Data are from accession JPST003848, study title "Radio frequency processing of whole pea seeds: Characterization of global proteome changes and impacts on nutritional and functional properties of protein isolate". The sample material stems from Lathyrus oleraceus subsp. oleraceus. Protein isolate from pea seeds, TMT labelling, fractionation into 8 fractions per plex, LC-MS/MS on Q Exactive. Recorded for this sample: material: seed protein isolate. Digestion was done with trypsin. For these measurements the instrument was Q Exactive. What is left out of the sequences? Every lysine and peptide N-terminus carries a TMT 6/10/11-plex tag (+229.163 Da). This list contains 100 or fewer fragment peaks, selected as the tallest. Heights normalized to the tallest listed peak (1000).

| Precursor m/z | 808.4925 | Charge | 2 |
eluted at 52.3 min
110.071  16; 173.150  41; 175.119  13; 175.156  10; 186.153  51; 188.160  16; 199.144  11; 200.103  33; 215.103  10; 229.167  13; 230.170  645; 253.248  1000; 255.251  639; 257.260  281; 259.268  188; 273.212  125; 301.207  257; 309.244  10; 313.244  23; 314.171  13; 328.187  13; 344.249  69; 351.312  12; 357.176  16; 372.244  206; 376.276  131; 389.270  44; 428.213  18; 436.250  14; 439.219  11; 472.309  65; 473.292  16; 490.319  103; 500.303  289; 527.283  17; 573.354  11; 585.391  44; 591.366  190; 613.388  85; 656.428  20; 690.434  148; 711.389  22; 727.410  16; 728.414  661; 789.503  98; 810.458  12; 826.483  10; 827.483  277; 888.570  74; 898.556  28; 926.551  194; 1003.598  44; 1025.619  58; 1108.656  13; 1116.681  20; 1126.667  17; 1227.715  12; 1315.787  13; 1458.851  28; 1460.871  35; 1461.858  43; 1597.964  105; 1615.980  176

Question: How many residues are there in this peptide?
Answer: Number of residues: 11.

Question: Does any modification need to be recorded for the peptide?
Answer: No.

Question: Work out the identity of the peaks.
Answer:
y1 +K 376.276
y2 +N 490.319
y3 +T 591.366
y4 +V 690.434
y5 +V 789.503
y6 +V 888.570
y7 +D 1003.598
y8 +L 1116.681
y10 +AQ 1315.787
b1 +A 301.207
b2 +A 372.244
b3 +Q 500.303
b4 +L 613.388
b5 +D 728.414
b6 +V 827.483
b7 +V 926.551
b8 +V 1025.619
b9 +T 1126.667
y2-NH3 473.292
y3-H2O 573.354
y9-NH3 1227.715
b5-NH3 711.389
b6-NH3 810.458
b9-H2O 1108.656
a1 273.212
a2 344.249
a3 472.309
a4 585.391
a7 898.556
precursor 1615.980
int. VV 199.144
int. AQ 200.103
int. DV 215.103
int. DVV 314.171
int. LDV 328.187
int. QLD 357.176
int. AQLD 428.213
whole tag 230.170

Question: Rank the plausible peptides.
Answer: AAQLDVVVTNK - confident

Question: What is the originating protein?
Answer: 60S ribosomal protein L32-1 (KIW84_031713, A0A9D4XT40, Pisum sativum), residues 113 to 123.

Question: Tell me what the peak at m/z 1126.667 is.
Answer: mz=1126.667; ion=b9; description=the first 9 residues (AAQLDVVVT), charge 1+